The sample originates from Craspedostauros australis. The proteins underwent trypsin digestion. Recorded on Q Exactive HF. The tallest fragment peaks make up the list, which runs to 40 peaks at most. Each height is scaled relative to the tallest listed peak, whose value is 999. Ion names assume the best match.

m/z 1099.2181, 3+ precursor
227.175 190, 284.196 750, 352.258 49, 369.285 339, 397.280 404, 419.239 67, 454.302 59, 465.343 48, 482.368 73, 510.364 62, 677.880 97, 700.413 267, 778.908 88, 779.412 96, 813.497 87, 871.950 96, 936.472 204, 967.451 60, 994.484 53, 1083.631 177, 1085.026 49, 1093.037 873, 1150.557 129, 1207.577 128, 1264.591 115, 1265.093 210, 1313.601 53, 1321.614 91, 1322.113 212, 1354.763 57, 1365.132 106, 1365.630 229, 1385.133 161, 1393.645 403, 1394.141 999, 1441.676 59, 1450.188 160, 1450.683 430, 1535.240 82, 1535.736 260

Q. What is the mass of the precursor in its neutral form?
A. The neutral mass is 3294.632 Da, from (m/z − 1.00728) × 3.

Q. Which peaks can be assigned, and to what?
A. 419.239 y3, 700.413 y6, 813.497 y7, 1083.631 y10, 1354.763 y12, 677.880 y12++, 778.908 y14++, 871.950 y15++, 936.472 y16++, 1093.037 y19++, 1150.557 y20++, 1207.577 y21++, 1264.591 y22++, 1321.614 y23++, 1365.132 y24++, 1393.645 y25++, 1450.188 y26++, 1535.240 y28++, 227.175 b2, 284.196 b3, 397.280 b4, 510.364 b5, 1385.133 y25-NH3++, 1441.676 y26-NH3++, 1535.736 b15-H2O, 369.285 a4, 482.368 a5, 779.412 y14++ isotope, 1265.093 y22++ isotope, 1322.113 y23++ isotope, 1365.630 y24++ isotope, 1394.141 y25++ isotope, 1450.683 y26++ isotope

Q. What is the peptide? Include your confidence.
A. IIGLLGSNNNDPTDEWSDRDGNVLPLAPFR (secure)

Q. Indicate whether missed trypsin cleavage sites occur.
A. It contains 1, located after R19.

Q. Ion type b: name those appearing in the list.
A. b2, b3, b4 and b5.

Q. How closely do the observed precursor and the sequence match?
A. Computed m/z 1099.2162, giving +1.7 ppm error.

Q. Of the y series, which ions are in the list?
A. y3, y6, y7, y10, y12, y14, y15, y16, y19, y20, y21, y22, y23, y24, y25, y26 and y28.